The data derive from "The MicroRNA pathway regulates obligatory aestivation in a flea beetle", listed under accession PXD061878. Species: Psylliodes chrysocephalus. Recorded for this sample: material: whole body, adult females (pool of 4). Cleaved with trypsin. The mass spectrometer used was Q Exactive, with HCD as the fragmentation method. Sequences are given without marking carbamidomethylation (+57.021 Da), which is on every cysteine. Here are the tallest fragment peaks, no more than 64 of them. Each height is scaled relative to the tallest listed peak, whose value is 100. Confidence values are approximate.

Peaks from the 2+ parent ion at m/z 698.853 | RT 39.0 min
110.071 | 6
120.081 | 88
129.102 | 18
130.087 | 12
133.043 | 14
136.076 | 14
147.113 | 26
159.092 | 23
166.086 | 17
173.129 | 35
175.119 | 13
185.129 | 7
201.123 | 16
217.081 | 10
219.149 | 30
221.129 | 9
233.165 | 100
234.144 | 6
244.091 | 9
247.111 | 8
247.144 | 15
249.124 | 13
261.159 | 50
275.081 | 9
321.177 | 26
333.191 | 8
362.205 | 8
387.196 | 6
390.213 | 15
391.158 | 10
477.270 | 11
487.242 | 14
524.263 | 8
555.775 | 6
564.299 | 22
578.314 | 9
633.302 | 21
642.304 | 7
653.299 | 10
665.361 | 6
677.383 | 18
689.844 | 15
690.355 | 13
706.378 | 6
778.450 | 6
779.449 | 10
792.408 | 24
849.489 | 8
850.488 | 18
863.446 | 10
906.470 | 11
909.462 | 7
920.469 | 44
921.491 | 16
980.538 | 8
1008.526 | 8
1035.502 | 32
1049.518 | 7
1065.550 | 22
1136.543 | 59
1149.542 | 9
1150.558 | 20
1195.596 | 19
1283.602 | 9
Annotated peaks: y1 = 147.11 | y2 = 234.14 | y3 = 321.18 | y5 = 477.27 | y6 = 564.30 | y7 = 677.38 | y8 = 792.41 | y9 = 863.45 | y10 = 920.47 | y11 = 1035.50 | y12 = 1136.54 | y13 = 1283.60 | y13^2+ = 642.30 | b2 = 261.16 | b3 = 362.21 | y1-18 = 129.10 | y1-17 = 130.09 | y13-18^2+ = 633.30 | a2 = 233.17 | prec-18^2+ = 689.84 | internal-LS-28 = 173.13 | internal-LS = 201.12 | internal-TN(+0.98) = 217.08 | internal-FT-28 = 221.13 | internal-N(+0.98)GA = 244.09 | internal-FT = 249.12 | immonium F = 120.08
Candidate: IFTN(+0.98)GADLSGVSSK
ID confidence: 99%
Formula: C60H97N15O23
Cleavages seen: 12 of 13
Source protein: Serpin domain-containing protein (PSYICH_LOCUS5996, A0A9P0CN97)
Residues: 307-320
Organism: Psylliodes chrysocephalus